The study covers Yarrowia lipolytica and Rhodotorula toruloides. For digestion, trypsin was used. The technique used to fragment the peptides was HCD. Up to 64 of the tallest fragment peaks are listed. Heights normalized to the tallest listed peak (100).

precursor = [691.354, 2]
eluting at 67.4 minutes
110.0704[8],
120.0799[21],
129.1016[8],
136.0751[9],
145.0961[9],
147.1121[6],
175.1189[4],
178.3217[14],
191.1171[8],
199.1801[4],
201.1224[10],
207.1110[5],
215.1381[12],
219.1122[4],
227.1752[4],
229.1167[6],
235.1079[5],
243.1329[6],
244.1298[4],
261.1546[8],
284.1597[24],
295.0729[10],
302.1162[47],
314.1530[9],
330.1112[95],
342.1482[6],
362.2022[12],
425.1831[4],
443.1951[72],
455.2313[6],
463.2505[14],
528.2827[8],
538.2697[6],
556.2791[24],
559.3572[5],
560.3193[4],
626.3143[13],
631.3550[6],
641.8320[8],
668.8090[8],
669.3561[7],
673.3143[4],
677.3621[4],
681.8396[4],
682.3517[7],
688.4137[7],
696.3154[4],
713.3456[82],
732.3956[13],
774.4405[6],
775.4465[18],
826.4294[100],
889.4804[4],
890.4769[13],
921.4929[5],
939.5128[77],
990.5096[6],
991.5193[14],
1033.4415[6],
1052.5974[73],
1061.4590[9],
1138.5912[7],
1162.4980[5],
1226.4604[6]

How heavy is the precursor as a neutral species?
Multiplying (m/z − 1.00728) by 2 gives a neutral mass of 1380.693 Da.

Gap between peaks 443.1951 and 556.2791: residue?
Here the gap is 113.0840, a match for leucine or isoleucine (L/I) with its residue mass of 113.0841.

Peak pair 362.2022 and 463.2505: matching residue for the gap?
Observed 101.0483, residue mass 101.0477, matched to threonine (T).

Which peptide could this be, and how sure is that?
TC(nem)LLISYTTNK
Match probability: 0.99
Close rivals: none found

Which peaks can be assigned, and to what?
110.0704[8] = none,
120.0799[21] = none,
129.1016[8] = y1-H2O,
136.0751[9] = immonium Y,
145.0961[9] = none,
147.1121[6] = y1,
175.1189[4] = none,
178.3217[14] = none,
191.1171[8] = none,
199.1801[4] = int LL-CO,
201.1224[10] = int IS,
207.1110[5] = none,
215.1381[12] = none,
219.1122[4] = none,
227.1752[4] = int LL,
229.1167[6] = none,
235.1079[5] = none,
243.1329[6] = none,
244.1298[4] = y2-NH3,
261.1546[8] = y2,
284.1597[24] = none,
295.0729[10] = none,
302.1162[47] = a2,
314.1530[9] = int C(nem)L-CO,
330.1112[95] = b2,
342.1482[6] = int C(nem)L,
362.2022[12] = y3,
425.1831[4] = b3-H2O,
443.1951[72] = b3,
455.2313[6] = int C(nem)LL,
463.2505[14] = y4,
528.2827[8] = a4,
538.2697[6] = b4-H2O,
556.2791[24] = b4,
559.3572[5] = none,
560.3193[4] = none,
626.3143[13] = y5,
631.3550[6] = none,
641.8320[8] = none,
668.8090[8] = none,
669.3561[7] = b5,
673.3143[4] = none,
677.3621[4] = none,
681.8396[4] = none,
682.3517[7] = parent-H2O++,
688.4137[7] = none,
696.3154[4] = y6-NH3,
713.3456[82] = y6,
732.3956[13] = none,
774.4405[6] = none,
775.4465[18] = none,
826.4294[100] = y7,
889.4804[4] = none,
890.4769[13] = none,
921.4929[5] = none,
939.5128[77] = y8,
990.5096[6] = none,
991.5193[14] = none,
1033.4415[6] = none,
1052.5974[73] = y9,
1061.4590[9] = none,
1138.5912[7] = none,
1162.4980[5] = none,
1226.4604[6] = none

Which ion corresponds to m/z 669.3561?
The annotation at m/z 669.3561 is b5, which stands for the first 5 residues (TCLLI), charge 1+.